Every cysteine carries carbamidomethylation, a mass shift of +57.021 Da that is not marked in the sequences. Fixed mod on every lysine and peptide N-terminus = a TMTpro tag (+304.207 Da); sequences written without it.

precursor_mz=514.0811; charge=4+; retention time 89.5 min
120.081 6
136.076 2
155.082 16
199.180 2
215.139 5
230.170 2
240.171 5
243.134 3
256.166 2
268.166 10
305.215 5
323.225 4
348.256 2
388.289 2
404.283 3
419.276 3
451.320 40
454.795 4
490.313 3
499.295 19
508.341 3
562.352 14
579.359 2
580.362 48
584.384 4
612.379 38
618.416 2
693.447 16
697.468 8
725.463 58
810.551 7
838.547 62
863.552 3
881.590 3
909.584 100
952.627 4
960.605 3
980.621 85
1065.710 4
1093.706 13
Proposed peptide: GHLLLAAIPGLLEK
Chance of being right: 99%
Mods: only the fixed ones
Molecular formula: C84[13C]14H167N19[15N]4O23
Calculated mass: 2052.2956 Da
Share of listed intensity explained: 93%
Bond coverage: 11 of 13
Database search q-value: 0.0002
Measured neutral mass: 2052.295 Da
Residues whose order the peaks leave open: G1-H2, G10-L11
Interpreted peaks:
- 451.320: y1+
- 580.362: y2+
- 693.447: y3+
- 863.552: y5+
- 960.605: y6+
- 499.295: b2+
- 612.379: b3+
- 725.463: b4+
- 838.547: b5+
- 909.584: b6+
- 980.621: b7+
- 1093.706: b8+
- 562.352: y2-H2O+
- 584.384: a3+
- 697.468: a4+
- 810.551: a5+
- 881.590: a6+
- 952.627: a7+
- 1065.710: a8+
- 155.082: int PG
- 215.139: int LE-CO
- 243.134: int LE
- 256.166: int LAA
- 268.166: int IPG
- 305.215: intact tag

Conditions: The biological source of the sample is Rattus norvegicus. Sample conditions: material: hippocampus; time: aged (70 weeks old at start); tmt mix: ethanol gavage and water gavage rats; fraction: 1. Digested with trypsin. Instrument = Q Exactive HF.